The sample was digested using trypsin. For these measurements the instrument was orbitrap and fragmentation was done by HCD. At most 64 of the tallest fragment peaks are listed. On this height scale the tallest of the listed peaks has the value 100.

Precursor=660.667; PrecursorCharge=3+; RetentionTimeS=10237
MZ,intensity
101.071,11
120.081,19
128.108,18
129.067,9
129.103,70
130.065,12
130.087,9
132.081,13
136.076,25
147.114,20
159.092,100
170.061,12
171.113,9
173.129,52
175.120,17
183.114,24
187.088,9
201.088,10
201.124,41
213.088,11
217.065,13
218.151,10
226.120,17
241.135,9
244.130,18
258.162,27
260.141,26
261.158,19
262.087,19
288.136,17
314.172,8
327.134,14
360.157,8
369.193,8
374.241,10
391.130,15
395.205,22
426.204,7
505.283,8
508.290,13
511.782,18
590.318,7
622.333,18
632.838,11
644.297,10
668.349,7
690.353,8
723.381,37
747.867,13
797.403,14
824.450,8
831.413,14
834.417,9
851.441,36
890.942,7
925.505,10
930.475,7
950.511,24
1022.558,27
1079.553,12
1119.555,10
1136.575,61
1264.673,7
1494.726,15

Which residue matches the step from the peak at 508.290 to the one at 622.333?
Gap 114.043: asparagine (N), residue mass 114.043.

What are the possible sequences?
{"VTWVDDKGEVQTNLGYR": "very high, 99%"}

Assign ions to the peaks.
y1 +R: 175.12
y3 +GY: 395.21
y4 +L: 508.29
y5 +N: 622.33
y6 +T: 723.38
y7 +Q: 851.44
y8 +V: 950.51
y9 +E: 1079.55
y10 +G: 1136.58
y11 +K: 1264.67
y11^2: 632.84
y12^2 +D: 690.35
y13 +D: 1494.73
y13^2: 747.87
y14^2 +V: 797.40
b2 +VT: 201.12
y7-NH3: 834.42
y10-NH3: 1119.56
b2-H2O: 183.11
b3-H2O: 369.19
a2: 173.13
LG internal: 171.11
DK internal: 244.13
TW-CO internal: 260.14
TW internal: 288.14
immonium Q: 101.07
immonium Y: 136.08
immonium W: 159.09

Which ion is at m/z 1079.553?
m/z 1079.553: y9, the last 9 residues (EVQTNLGYR), charge 1+.